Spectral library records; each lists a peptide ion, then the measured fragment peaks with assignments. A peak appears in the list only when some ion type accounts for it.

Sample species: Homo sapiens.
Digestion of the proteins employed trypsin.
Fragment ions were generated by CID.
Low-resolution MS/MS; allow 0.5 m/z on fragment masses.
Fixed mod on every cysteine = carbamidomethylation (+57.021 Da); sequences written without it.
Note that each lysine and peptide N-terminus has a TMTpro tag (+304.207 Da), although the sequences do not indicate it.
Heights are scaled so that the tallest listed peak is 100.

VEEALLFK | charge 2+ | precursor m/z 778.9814
376.4 14 a1+
404.4 34 b1+
451.4 75 y1+
533.5 31 b2+
598.5 91 y2+
662.5 38 b3+
711.6 59 y3+
733.6 45 b4+
770.1 21 precursor-H2O++
824.8 35 y4+
846.7 89 b5+
895.8 28 y5+
959.8 100 b6+
960.7 12 b6+ isotope
1024.9 27 y6+
1106.9 33 b7+
1153.9 48 y7+
1154.8 13 y7+ isotope
Certainty: very high, 99%

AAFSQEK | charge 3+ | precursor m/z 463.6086
332.4 15 b4-H2O++
341.2 18 b4++
354.9 14 y3++
396.5 20 b5-H2O++
398.5 8 y4++
405.4 12 b5++
447.4 14 b2+
448.4 4 b2+ isotope
451.7 100 y1+
452.5 39 y1+ isotope
457.8 14 precursor-H2O+++
470.0 17 b6++
580.5 32 y2+
581.5 9 y2+ isotope
594.5 32 b3+
595.5 12 b3+ isotope
681.5 12 b4+
682.5 5 b4+ isotope
809.6 4 b5+
Certainty: very high, 99%